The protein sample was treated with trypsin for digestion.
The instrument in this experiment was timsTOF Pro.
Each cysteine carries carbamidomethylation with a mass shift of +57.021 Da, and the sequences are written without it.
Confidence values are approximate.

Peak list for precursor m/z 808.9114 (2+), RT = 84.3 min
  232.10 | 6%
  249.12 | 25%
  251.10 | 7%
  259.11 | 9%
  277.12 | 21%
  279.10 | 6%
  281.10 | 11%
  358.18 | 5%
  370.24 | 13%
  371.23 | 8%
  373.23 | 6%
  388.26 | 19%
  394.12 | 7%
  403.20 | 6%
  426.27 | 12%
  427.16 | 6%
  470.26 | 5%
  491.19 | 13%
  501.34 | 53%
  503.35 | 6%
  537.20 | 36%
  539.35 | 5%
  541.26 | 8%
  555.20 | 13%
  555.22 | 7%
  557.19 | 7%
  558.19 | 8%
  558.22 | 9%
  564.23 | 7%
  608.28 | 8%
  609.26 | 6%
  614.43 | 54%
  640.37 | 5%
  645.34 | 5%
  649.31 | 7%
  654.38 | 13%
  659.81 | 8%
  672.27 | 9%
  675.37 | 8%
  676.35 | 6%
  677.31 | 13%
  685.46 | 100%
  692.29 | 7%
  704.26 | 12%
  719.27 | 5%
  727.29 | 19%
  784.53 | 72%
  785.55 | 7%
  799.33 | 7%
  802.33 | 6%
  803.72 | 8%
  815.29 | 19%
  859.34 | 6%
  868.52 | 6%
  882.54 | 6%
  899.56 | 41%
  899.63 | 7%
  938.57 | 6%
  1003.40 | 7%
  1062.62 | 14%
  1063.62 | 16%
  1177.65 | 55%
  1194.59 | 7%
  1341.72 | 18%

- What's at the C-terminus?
  Lysine [K].

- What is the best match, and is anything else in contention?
  EFYDYDVALIQLK, 0.99

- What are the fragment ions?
  685.46: y6
784.53: y7
1177.65: y10
614.43: y5
501.34: y4
899.56: y8
537.20: b4-18
249.12: a2
277.12: b2
815.29: b6-18
388.26: y3
1063.62: y9 isotope
1062.62: y9
555.20: b4
370.24: y3-18
426.27: int. ALIQ
259.11: b2-18
371.23: y3-17
251.10: int. YD-28
557.19: int. YDYD
394.12: int. DYD
1003.40: b8
882.54: y8-17
279.10: int. YD

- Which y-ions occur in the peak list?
  y3, y4, y5, y6, y7, y8, y9 and y10.

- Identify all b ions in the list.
  b2, b4 and b8.